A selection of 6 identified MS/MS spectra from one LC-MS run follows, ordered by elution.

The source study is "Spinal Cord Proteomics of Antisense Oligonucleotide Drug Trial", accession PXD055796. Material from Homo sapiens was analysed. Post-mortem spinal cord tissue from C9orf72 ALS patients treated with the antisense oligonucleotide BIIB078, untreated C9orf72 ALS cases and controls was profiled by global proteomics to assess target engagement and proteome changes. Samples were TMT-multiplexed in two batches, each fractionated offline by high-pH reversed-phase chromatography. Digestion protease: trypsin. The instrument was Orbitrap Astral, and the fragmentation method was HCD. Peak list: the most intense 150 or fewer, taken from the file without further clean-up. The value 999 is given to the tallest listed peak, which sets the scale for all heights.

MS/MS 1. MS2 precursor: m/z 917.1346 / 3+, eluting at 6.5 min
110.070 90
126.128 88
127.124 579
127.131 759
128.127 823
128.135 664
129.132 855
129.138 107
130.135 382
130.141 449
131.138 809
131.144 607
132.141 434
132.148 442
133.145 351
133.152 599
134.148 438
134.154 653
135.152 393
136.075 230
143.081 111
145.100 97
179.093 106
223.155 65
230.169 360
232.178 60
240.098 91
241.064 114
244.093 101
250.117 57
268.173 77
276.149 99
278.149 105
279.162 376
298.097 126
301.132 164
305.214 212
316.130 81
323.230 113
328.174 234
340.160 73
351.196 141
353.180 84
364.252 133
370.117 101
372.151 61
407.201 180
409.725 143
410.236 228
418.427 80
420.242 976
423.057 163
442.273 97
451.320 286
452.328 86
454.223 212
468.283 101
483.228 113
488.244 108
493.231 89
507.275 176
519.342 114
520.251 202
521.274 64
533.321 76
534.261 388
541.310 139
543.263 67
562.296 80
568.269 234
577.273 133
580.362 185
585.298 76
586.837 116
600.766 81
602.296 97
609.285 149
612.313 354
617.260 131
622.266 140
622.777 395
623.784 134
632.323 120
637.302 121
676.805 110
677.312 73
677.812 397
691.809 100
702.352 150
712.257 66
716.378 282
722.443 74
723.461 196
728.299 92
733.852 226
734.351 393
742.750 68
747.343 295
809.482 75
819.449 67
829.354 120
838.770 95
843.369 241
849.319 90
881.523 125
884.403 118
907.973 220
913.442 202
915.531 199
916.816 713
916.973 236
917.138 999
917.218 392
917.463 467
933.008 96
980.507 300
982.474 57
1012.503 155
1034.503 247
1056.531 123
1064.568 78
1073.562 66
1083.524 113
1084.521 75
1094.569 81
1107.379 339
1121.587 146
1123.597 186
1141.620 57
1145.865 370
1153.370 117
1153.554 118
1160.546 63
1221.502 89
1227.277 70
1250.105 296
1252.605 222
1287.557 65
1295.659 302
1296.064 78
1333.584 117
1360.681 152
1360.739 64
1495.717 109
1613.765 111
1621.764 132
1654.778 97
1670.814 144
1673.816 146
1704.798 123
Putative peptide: (+304.21)-DPDDHTVC(+57.02)HLLFANQTEK(+304.21) via the M+1 peak (high)
Taxon: Homo sapiens
Peak assignments: immonium H 110.070; reporter ion 126.128; reporter ion 127.124; reporter ion 127.131; reporter ion 128.127; reporter ion 128.135; reporter ion 129.132; reporter ion 129.138; reporter ion 130.135; reporter ion 130.141; reporter ion 131.138; reporter ion 131.144; reporter ion 132.141; reporter ion 132.148; reporter ion 133.145; reporter ion 133.152; reporter ion 134.148; reporter ion 134.154; reporter ion 135.152; intact tag 305.214; b1 420.242; y1 451.320; y1 13C 452.328; b6^2 493.231; y2 580.362; b8^2 622.777; b3 632.323; b4 747.343; y4 809.482; b5 884.403; b13^2 913.442; y13^2 933.008; b15^2 1034.503; y7-H2O 1123.597; y7 1141.620

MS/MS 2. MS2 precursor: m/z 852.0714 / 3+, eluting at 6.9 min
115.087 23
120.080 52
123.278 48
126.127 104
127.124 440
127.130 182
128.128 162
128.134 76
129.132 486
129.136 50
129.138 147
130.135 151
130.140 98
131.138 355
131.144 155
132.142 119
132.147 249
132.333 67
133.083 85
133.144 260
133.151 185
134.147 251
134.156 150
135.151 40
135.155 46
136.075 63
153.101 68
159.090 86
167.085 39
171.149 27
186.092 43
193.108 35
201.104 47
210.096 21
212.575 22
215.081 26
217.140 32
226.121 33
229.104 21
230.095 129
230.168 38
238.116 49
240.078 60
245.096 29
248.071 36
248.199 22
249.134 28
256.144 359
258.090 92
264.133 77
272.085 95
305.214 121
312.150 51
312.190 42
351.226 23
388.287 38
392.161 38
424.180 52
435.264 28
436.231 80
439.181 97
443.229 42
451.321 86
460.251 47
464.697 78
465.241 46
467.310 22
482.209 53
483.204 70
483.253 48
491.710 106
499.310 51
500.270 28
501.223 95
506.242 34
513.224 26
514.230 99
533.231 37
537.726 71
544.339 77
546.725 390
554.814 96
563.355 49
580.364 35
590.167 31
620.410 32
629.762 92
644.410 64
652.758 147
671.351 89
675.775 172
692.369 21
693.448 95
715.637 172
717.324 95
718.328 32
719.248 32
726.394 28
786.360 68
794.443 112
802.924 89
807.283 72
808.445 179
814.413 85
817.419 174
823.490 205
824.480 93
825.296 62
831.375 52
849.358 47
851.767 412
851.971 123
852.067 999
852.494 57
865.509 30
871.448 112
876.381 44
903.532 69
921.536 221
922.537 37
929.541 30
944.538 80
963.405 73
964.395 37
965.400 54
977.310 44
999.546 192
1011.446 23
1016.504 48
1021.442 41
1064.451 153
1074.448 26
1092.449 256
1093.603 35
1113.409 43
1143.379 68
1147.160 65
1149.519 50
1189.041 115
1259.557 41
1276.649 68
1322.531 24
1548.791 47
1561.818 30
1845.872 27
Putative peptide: (+304.21)-C(+57.02)HDC(+57.02)SQPC(+57.02)PWPMIEK(+304.21) via the M+1 peak (high)
Taxon: Homo sapiens
Peak assignments: reporter ion 126.127; reporter ion 127.124; reporter ion 127.130; reporter ion 128.128; reporter ion 128.134; reporter ion 129.132; reporter ion 129.136; reporter ion 129.138; reporter ion 130.135; reporter ion 130.140; reporter ion 131.138; reporter ion 131.144; reporter ion 132.142; reporter ion 132.147; reporter ion 133.144; reporter ion 133.151; reporter ion 134.147; reporter ion 134.156; reporter ion 135.151; reporter ion 135.155; immonium W 159.090; intact tag 305.214; b4^2 439.181; y1 451.321; b1 465.241; internal QPC(+57.02)P 483.204; b6-H2O^2 537.726; b6^2 546.725; y2 580.364; y3 693.448; b3 717.324; b3 13C 718.328; y4 824.480; y5-H2O 903.532; y5 921.536; y5 13C 922.537; b5 964.395; b5 13C 965.400; a6 1064.451; b6-H2O 1074.448; b6 1092.449

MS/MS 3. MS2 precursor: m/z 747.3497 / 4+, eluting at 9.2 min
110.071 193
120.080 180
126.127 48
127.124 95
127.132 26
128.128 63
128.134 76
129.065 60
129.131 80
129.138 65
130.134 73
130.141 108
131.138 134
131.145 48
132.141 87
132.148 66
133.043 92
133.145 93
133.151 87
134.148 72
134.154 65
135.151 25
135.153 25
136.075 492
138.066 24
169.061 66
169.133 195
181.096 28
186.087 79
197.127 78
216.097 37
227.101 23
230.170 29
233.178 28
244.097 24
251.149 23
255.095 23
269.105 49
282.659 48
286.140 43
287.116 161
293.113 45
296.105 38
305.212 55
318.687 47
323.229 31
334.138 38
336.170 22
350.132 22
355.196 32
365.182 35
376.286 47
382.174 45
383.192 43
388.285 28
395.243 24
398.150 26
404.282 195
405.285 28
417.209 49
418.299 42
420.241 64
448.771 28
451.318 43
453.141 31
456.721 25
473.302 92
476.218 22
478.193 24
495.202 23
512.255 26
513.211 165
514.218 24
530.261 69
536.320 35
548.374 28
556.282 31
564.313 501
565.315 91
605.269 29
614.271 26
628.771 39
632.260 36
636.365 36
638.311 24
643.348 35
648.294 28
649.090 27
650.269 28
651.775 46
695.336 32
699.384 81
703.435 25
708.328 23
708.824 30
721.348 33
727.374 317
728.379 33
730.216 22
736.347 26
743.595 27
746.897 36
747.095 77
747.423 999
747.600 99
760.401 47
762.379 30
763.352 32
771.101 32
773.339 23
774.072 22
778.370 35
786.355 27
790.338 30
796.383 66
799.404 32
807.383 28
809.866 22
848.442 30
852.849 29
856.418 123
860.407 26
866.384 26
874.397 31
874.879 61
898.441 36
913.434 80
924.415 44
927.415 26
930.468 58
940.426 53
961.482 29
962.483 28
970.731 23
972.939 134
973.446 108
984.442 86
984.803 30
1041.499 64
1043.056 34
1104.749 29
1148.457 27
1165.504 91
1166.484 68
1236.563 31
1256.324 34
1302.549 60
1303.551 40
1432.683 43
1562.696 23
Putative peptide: (+304.21)-VC(+57.02)YEGQPVGEFIHC(+57.02)LQNHPEHM via the M+1 peak (high)
Taxon: Homo sapiens
Peak assignments: immonium H 110.071; immonium F 120.080; reporter ion 126.127; reporter ion 127.124; reporter ion 127.132; reporter ion 128.128; reporter ion 128.134; reporter ion 129.131; reporter ion 129.138; reporter ion 130.134; reporter ion 130.141; reporter ion 131.138; reporter ion 131.145; reporter ion 132.141; reporter ion 132.148; immonium C(cam) 133.043; reporter ion 133.145; reporter ion 133.151; reporter ion 134.148; reporter ion 134.154; reporter ion 135.151; reporter ion 135.153; immonium Y 136.075; internal PV-CO 169.133; internal GQ 186.087; internal PV 197.127; internal PE 227.101; internal IH 251.149; y2-H2O 269.105; internal VGE 286.140; y2 287.116; internal YE 293.113; intact tag 305.212; internal GEF 334.138; internal YEG 350.132; a1 376.286; internal PVGE 383.192; y3-H2O 398.150; b1 404.282; b1 13C 405.285; internal C(+57.02)YE 453.141; internal YEGQ 478.193; y4-H2O 495.202; y4 513.211; y4 13C 514.218; internal PVGEF 530.261; a2 536.320; b2 564.313; b2 13C 565.315; y5-H2O 632.260; internal PVGEFI 643.348; y5 650.269; y10^2 651.775; a3 699.384; b3 727.374; b3 13C 728.379; parent^4 747.095; y12-NH3^2 773.339; b4 856.418; y14^2 874.879; b5 913.434; y15^2 924.415; y16^2 972.939; y16^2 13C 973.446; b6 1041.499; y9-NH3 1148.457; y10 1302.549; y10 13C 1303.551; y12 1562.696

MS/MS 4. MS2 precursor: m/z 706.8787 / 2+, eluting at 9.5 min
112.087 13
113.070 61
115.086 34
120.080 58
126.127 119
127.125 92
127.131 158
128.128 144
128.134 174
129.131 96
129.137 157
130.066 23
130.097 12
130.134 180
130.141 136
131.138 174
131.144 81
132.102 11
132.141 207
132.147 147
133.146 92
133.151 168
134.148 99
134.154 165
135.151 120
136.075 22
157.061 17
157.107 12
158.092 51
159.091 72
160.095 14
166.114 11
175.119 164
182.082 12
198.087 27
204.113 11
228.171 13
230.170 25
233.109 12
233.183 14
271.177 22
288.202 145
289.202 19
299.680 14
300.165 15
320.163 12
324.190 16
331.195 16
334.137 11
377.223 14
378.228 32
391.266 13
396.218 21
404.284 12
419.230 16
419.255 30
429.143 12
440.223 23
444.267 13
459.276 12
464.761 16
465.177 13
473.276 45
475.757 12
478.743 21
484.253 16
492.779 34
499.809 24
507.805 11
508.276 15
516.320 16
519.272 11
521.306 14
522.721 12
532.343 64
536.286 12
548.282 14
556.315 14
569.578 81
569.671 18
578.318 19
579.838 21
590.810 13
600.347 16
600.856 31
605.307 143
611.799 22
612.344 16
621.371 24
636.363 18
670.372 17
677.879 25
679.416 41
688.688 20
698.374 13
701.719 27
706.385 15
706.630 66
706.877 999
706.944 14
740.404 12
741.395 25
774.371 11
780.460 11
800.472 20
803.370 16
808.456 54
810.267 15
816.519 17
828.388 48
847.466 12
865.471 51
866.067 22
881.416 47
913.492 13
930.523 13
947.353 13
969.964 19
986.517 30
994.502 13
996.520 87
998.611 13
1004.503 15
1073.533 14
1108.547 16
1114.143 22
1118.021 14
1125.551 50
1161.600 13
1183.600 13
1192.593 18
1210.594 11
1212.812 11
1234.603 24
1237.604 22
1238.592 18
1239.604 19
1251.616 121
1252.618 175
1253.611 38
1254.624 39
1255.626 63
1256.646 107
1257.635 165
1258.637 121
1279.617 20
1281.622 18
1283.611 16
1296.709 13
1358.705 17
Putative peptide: (+304.21)-NIFEGMELR (high)
Taxon: Homo sapiens
Peak assignments: immonium R-NH3 112.087; immonium F 120.080; reporter ion 126.127; reporter ion 127.125; reporter ion 127.131; reporter ion 128.128; reporter ion 128.134; reporter ion 129.131; reporter ion 129.137; reporter ion 130.134; reporter ion 130.141; reporter ion 131.138; reporter ion 131.144; reporter ion 132.141; reporter ion 132.147; reporter ion 133.146; reporter ion 133.151; reporter ion 134.148; reporter ion 134.154; reporter ion 135.151; y1-H2O 157.107; y1-NH3 158.092; y1 175.119; y2-NH3 271.177; y2 288.202; y2 13C 289.202; internal FEG 334.137; a1 391.266; b1 419.255; internal FEGM 465.177; b2 532.343; y4 548.282; y5 605.307; b3 679.416; parent-NH3^2 698.374; parent^2 706.877; a4 780.460; b4 808.456; b5-H2O 847.466; b5 865.471; y7 881.416; y8 994.502; b6 996.520; b7-NH3 1108.547; b7 1125.551

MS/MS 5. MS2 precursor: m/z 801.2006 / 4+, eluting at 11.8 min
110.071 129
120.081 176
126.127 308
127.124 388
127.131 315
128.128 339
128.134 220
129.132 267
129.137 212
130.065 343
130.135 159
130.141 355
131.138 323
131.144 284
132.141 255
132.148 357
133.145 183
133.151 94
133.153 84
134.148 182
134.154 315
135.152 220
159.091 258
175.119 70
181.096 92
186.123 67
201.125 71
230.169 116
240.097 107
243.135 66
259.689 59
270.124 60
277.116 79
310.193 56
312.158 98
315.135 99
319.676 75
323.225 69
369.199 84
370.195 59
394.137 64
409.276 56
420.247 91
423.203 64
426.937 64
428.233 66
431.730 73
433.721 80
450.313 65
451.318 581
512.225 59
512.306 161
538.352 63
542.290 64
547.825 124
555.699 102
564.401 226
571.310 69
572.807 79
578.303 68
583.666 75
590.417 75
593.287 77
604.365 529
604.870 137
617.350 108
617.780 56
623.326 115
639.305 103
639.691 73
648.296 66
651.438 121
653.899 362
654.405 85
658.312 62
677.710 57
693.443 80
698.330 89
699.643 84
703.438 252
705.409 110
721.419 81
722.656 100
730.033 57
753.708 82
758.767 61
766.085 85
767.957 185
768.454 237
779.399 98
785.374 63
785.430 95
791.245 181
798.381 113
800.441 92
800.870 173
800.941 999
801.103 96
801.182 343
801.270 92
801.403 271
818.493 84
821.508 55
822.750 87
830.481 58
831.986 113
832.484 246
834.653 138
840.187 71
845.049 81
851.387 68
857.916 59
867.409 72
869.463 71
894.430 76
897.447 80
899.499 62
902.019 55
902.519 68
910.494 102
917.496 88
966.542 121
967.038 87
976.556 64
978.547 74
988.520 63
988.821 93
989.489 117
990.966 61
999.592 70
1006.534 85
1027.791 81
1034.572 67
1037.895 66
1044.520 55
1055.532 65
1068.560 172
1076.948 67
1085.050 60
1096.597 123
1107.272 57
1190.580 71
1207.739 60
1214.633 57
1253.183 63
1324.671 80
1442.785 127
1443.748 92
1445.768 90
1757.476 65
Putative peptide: (+304.21)-K(+304.21)GNDAIVVEQWTVIEGC(+57.02)EIK(+304.21) via the M+1 peak (high)
Taxon: Homo sapiens
Peak assignments: reporter ion 126.127; reporter ion 127.124; reporter ion 127.131; reporter ion 128.128; reporter ion 128.134; reporter ion 129.132; reporter ion 129.137; reporter ion 130.135; reporter ion 130.141; reporter ion 131.138; reporter ion 131.144; reporter ion 132.141; reporter ion 132.148; reporter ion 133.145; reporter ion 133.151; reporter ion 133.153; reporter ion 134.148; reporter ion 134.154; reporter ion 135.152; immonium W 159.091; y1 451.318; b4^2 512.306; b5^2 547.825; y2 564.401; b6^2 604.365; b6^2 13C 604.870; b7^2 653.899; b7^2 13C 654.405; y3 693.443; b8^2 703.438; b9^2 767.957; b9^2 13C 768.454; b10^2 831.986; b10^2 13C 832.484; y5 910.494; b12-H2O^2 966.542; b12-H2O^2 13C 967.038; y14-H2O^2 988.520

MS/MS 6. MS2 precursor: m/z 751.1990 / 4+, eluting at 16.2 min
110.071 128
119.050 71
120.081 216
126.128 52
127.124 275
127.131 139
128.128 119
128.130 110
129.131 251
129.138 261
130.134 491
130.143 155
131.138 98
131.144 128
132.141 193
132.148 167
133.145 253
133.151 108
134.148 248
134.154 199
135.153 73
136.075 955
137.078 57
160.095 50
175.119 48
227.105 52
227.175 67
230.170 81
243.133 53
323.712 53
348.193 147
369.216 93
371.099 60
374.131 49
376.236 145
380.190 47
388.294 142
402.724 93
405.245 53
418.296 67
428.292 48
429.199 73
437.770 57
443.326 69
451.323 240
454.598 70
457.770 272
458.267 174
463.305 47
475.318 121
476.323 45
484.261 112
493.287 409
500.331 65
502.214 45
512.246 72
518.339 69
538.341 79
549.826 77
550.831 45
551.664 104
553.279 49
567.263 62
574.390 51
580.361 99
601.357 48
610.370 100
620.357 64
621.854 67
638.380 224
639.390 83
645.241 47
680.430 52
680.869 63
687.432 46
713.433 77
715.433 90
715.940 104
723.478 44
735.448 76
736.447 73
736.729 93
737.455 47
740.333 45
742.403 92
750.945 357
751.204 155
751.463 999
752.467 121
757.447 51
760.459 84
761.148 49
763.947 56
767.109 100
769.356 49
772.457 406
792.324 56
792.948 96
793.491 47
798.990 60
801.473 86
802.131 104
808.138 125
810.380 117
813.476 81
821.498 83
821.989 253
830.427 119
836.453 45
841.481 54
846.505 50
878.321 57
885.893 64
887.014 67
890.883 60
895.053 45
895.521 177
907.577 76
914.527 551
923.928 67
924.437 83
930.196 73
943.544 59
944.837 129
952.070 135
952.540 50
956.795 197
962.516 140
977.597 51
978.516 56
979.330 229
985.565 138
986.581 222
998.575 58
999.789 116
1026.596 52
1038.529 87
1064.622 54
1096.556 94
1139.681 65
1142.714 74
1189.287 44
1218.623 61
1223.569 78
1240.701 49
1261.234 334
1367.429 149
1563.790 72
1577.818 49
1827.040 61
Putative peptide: (+304.21)-IGYIYALLFVNK(+304.21)NFGVEK(+304.21) via the M+1 peak (high)
Taxon: Homo sapiens
Peak assignments: immonium F 120.081; reporter ion 126.128; reporter ion 127.124; reporter ion 127.131; reporter ion 128.128; reporter ion 128.130; reporter ion 129.131; reporter ion 129.138; reporter ion 130.134; reporter ion 130.143; reporter ion 131.138; reporter ion 131.144; reporter ion 132.141; reporter ion 132.148; reporter ion 133.145; reporter ion 133.151; reporter ion 134.148; reporter ion 134.154; reporter ion 135.153; immonium Y 136.075; immonium Y 13C 137.078; internal IYA 348.193; b1 418.296; y1 451.323; b2 475.318; b2 13C 476.323; y2 580.361; b3 638.380; b3 13C 639.390; y7^2 715.433; y7^2 13C 715.940; parent^4 750.945; internal VNK(+304.21)N 760.459; y8-NH3^2 763.947; y8^2 772.457; internal FVNK(+304.21) 793.491; y9-NH3^2 813.476; y9^2 821.989; y10-NH3^2 887.014; y10^2 895.521; b5 914.527; y11-NH3^2 943.544; y11^2 952.070; b6 985.565